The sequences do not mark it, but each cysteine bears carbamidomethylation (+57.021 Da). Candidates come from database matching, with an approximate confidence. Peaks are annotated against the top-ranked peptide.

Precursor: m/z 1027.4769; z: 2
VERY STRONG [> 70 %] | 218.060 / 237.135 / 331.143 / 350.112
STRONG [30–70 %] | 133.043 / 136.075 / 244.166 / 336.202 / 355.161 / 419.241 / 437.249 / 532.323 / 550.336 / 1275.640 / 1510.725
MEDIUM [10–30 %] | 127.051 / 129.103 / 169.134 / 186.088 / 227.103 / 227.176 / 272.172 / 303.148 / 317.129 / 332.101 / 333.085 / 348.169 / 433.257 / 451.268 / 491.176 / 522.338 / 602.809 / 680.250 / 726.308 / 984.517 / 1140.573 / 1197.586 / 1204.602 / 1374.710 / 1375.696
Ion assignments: 350.11: y3 +CGN | 680.25: y6 +CGL | 237.14: b2 +VH | 336.20: b3 +V | 437.25: b4 +T | 550.34: b5 +L | 984.52: b9 | 1204.60: b11 +YG | 602.81: b11++ | 1275.64: b12 +A | 1374.71: b13 +V | 332.10: y3-H2O | 333.09: y3-NH3 | 419.24: b4-H2O | 532.32: b5-H2O | 522.34: a5 | 218.06: int CG | 317.13: int VCG | 331.14: int AVC | 451.27: int HVTL | 491.18: int CGLC | 133.04: imm(C(cam)) | 136.08: imm(Y)
Call: VHVTLPSSYYGAVCGLCGN (99%)
PTMs: only the fixed ones
Elemental formula: C89H136N24O28S2
Monoisotopic mass: 2052.9397 Da
Precursor mass error: -0.2 ppm
Matched intensity: 72%
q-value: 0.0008
Protein: Mucin-2 (Fcgbpl1, E9PVG8)
Residues: 1378-1396
Observed mass: 2052.939 Da
Peptide ends: one end was not made by the enzyme
Residues whose order the peaks leave open: V1-H2, P6-Y9, Y10-G11, C14-L16, C17-N19

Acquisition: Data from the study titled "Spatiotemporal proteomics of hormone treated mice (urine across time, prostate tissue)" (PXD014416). Sample species: Mus musculus. Sample details: material: prostate; treatment: untreated; time: 8 weeks. enzyme=trypsin. For these measurements the instrument was Q Exactive and fragmentation was done by HCD.